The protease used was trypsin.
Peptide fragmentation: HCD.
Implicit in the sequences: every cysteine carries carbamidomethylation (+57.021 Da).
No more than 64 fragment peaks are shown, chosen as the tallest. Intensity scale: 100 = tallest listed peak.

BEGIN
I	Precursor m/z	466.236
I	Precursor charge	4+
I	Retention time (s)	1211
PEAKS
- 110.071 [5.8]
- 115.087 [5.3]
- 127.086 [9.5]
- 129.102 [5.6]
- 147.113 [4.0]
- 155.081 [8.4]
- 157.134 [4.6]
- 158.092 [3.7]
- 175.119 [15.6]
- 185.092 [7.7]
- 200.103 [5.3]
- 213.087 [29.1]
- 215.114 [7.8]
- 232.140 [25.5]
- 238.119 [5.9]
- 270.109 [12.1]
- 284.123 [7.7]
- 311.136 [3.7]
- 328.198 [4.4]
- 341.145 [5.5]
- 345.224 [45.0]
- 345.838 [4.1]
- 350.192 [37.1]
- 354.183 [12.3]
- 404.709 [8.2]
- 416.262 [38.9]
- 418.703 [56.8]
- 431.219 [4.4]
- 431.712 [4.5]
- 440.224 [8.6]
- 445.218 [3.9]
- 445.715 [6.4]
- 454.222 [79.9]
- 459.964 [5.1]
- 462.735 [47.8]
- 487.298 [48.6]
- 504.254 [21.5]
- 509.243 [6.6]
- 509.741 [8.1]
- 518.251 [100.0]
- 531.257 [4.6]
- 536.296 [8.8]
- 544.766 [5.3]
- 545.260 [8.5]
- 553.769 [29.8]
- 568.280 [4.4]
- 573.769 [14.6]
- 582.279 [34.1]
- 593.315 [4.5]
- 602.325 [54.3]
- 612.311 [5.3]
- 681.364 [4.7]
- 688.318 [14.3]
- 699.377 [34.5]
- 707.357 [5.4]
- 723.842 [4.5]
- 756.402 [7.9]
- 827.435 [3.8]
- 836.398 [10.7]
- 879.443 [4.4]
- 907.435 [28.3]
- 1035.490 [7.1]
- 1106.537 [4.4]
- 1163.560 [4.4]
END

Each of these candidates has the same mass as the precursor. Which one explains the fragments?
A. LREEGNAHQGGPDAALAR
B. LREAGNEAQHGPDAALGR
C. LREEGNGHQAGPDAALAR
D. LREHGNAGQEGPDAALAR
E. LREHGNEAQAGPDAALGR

Candidate E. Number of matched b and y ions: 7 for A, 15 for B, 1 for C, 5 for D and 27 for E.

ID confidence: 0.99
Annotated peaks:
* 175.12 = y(1)
* 232.14 = y(2)
* 345.22 = y(3)
* 416.26 = y(4)
* 487.30 = y(5)
* 602.33 = y(6)
* 699.38 = y(7)
* 350.19 = y(7)++
* 756.40 = y(8)
* 827.44 = y(9)
* 536.30 = b(4)
* 593.32 = b(5)
* 707.36 = b(6)
* 354.18 = b(6)++
* 836.40 = b(7)
* 418.70 = b(7)++
* 907.44 = b(8)
* 454.22 = b(8)++
* 1035.49 = b(9)
* 518.25 = b(9)++
* 345.84 = b(9)+++
* 1106.54 = b(10)
* 553.77 = b(10)++
* 1163.56 = b(11)
* 582.28 = b(11)++
* 688.32 = b(13)++
* 723.84 = b(14)++
* 158.09 = y(1)-NH3
* 215.11 = y(2)-NH3
* 328.20 = y(3)-NH3
* 681.36 = y(7)-H2O
* 127.09 = b(2)-NH3++
* 445.22 = b(8)-H2O++
* 509.24 = b(9)-H2O++
* 509.74 = b(9)-NH3++
* 544.77 = b(10)-H2O++
* 545.26 = b(10)-NH3++
* 573.77 = b(11)-NH3++
* 879.44 = a(8)
* 155.08 = int. GP
* 185.09 = int. PD-CO
* 200.10 = int. AQ
* 213.09 = int. PD
* 270.11 = int. GPD
* 284.12 = int. PDA
* 341.15 = int. AGPD
* 110.07 = H immonium